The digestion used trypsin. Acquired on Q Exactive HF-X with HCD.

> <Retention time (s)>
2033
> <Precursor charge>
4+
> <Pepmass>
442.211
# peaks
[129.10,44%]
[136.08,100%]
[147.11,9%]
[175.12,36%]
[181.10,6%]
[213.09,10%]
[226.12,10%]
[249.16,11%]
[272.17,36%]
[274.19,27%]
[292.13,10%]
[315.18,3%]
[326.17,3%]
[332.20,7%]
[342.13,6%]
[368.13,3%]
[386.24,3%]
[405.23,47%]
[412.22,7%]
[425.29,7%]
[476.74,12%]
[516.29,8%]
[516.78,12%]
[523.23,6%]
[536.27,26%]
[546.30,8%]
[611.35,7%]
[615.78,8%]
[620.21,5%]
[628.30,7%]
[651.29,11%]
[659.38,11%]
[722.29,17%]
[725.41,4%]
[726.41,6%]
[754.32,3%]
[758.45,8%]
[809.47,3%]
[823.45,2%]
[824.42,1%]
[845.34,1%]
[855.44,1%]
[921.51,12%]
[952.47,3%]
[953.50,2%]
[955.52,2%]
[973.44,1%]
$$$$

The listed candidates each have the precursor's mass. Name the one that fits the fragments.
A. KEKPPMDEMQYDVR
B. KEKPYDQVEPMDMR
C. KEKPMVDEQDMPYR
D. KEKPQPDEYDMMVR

Select D (KEKPQPDEYDMMVR). b and y ion matches: 3 for A, 2 for B, 2 for C and 11 for D.

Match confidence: confident
Interpreted peaks:
imm. Y: 136.08
y1: 175.12
internal PD: 213.09
internal PQ: 226.12
y2: 274.19
internal PDE: 342.13
b3: 386.24
y3: 405.23
b7 2+: 412.22
b8 2+: 476.74
y4: 536.27
b5: 611.35
b10 2+: 615.78
y5: 651.29
b8: 952.47
Probable second peptide in the scan: IYQYVINKER (3+), giving y4 546.30, y5 659.38, y6 758.45, y7 921.51